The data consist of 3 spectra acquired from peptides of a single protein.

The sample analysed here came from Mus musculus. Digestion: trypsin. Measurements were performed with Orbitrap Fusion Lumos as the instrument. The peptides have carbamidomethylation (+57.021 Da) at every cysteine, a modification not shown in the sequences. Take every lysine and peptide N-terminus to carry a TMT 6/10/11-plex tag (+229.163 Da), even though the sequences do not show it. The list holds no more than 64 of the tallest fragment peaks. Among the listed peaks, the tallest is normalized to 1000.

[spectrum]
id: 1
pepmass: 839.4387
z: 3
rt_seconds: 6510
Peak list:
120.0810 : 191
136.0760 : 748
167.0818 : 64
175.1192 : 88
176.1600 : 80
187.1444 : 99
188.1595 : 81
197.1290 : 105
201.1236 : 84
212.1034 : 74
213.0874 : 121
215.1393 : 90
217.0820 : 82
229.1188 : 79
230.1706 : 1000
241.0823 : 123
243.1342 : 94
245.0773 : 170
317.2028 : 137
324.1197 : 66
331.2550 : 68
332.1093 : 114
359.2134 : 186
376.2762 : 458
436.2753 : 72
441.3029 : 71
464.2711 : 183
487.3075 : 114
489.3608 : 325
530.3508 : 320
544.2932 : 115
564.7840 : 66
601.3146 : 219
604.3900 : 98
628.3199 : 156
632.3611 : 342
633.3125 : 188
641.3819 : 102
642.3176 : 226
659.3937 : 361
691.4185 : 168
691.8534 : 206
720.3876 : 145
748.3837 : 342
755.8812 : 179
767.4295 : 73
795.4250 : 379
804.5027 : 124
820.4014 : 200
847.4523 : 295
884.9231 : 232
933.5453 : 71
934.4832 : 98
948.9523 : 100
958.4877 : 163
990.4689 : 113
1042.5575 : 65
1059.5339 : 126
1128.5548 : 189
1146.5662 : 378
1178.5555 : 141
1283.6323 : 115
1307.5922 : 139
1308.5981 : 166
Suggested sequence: EGQGFVSEDEYLEISDIK
P(correct): 99%
Matched peaks: 230.1706 whole tag | 136.0760 imm. Y | 376.2762 y1 | 748.3837 b5 | 489.3608 y2 | 847.4523 b6 | 601.3146 b4 | 120.0810 imm. F | 359.2134 b1 | 691.4185 y4 | 1308.5981 b10 isotope | 958.4877 y14²⁺ | 720.3876 a5 | 1178.5555 b9 | 1307.5922 b10 | 804.5027 y5 | 544.2932 b3 | 332.1093 SED internal | 934.4832 b7 | 604.3900 y3 | 933.5453 y6

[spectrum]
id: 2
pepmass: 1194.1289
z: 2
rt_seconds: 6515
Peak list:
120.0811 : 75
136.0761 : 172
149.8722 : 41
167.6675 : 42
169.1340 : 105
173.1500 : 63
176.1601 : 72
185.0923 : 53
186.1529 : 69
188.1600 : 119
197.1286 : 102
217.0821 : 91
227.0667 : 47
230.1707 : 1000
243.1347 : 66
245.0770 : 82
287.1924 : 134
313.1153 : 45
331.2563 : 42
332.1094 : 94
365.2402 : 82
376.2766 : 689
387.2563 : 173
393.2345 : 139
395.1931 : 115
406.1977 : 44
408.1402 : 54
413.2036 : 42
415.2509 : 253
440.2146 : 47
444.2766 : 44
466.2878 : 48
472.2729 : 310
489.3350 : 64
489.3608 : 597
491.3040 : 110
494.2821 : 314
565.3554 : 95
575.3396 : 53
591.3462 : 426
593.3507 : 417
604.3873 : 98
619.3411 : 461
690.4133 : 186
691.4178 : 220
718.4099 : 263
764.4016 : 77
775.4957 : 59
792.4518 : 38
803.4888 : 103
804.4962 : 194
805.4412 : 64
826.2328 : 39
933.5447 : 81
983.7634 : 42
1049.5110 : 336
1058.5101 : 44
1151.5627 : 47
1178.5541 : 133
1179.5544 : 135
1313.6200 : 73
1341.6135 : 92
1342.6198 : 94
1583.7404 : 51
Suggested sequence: GQGFVSEDEYLEISDIK
P(correct): 99%
Matched peaks: 230.1707 whole tag | 376.2766 y1 | 489.3608 y2 | 619.3411 b4 | 591.3462 a4 | 1049.5110 b8 | 472.2729 b3 | 718.4099 b5 | 415.2509 b2 | 691.4178 y4 | 804.4962 y5 | 690.4133 a5 | 387.2563 a2 | 136.0761 imm. Y | 1179.5544 b9 isotope | 287.1924 b1 | 1178.5541 b9 | 604.3873 y3 | 332.1094 SED internal | 1342.6198 b10 isotope | 1341.6135 b10 | 217.0821 SE internal | 245.0770 ED internal | 933.5447 y6 | 120.0811 imm. F | 1313.6200 a10 | 243.1347 LE internal | 805.4412 b6 | 408.1402 DEY internal | 1583.7404 b12 | 227.0667 ED-H2O internal | 444.2766 a3 | 406.1977 EYL internal

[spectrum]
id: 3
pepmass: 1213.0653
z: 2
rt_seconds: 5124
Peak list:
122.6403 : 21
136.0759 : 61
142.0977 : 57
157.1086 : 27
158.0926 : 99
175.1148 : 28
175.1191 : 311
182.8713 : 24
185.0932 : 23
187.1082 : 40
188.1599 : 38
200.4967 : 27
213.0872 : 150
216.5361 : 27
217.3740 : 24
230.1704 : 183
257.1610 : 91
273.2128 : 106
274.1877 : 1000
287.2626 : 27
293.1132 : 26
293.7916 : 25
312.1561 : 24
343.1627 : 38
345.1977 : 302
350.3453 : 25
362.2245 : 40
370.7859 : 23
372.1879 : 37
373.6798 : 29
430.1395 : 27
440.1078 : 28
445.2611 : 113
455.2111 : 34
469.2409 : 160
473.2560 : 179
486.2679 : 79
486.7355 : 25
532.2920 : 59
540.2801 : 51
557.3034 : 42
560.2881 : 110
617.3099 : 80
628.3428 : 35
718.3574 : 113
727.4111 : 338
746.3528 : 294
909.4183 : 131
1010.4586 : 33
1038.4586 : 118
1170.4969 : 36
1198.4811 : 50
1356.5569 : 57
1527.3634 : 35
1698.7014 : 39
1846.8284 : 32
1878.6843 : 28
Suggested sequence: DQSGEYECSALNDVAAPDVR
P(correct): 99%
Matched peaks: 274.1877 y2 | 727.4111 y7 | 175.1191 y1 | 345.1977 b1 | 746.3528 b5 | 230.1704 whole tag | 473.2560 b2 | 469.2409 y4-NH3 | 213.0872 PD internal | 909.4183 b6 | 1038.4586 b7 | 445.2611 a2 | 718.3574 a5 | 560.2881 b3 | 158.0926 y1-NH3 | 257.1610 y2-NH3 | 617.3099 b4 | 486.2679 y4 | 136.0759 imm. Y | 532.2920 a3 | 1356.5569 b10 | 540.2801 y5-NH3 | 1198.4811 b8 | 557.3034 y5 | 1698.7014 b13 | 343.1627 LND internal | 372.1879 y3-NH3 | 1170.4969 a8 | 628.3428 y6 | 1010.4586 a7 | 157.1086 y1-H2O | 293.1132 EY internal | 312.1561 PDV internal | 185.0932 PD-CO internal

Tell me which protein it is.
Opioid binding protein/cell adhesion molecule-like (Opcml, G5E8G3).

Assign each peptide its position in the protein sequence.
EGQGFVSEDEYLEISDIK (176-193), GQGFVSEDEYLEISDIK (177-193), DQSGEYECSALNDVAAPDVR (195-214).

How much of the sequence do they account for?
Together they cover 38 out of 345 residues (11%).